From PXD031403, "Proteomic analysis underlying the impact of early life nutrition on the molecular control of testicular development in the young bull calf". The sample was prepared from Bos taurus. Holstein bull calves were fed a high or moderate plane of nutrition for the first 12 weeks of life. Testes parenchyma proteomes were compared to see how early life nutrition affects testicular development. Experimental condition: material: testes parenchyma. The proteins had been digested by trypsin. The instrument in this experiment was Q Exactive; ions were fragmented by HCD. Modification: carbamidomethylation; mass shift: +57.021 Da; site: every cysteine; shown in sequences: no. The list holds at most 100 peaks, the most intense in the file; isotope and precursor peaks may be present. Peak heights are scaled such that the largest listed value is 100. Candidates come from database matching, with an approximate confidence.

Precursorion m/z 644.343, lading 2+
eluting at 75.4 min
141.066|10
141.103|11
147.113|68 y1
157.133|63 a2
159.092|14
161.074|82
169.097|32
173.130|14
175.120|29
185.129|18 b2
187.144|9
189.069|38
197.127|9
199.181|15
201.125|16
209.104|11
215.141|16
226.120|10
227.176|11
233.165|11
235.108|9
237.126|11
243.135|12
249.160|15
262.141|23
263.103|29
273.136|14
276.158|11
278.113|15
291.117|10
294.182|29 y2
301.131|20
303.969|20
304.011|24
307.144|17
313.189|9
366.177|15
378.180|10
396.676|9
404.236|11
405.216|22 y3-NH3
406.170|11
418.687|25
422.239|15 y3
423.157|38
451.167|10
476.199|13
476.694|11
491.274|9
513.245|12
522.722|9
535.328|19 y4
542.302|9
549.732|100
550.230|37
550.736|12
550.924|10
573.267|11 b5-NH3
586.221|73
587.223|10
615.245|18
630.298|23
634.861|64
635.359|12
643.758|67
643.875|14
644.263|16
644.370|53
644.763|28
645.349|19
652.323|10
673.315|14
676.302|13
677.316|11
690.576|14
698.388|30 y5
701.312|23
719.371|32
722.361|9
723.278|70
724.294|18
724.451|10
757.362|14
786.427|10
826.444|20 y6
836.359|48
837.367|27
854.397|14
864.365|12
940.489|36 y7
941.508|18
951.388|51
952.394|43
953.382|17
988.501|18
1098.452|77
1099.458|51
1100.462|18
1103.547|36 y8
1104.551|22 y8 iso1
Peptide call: ALYNQYLQFK
Confidence: firm
Alternative assignments: nothing close
Modified residues: none
Molecular formula: C62H90N14O16
Matched intensity: 16%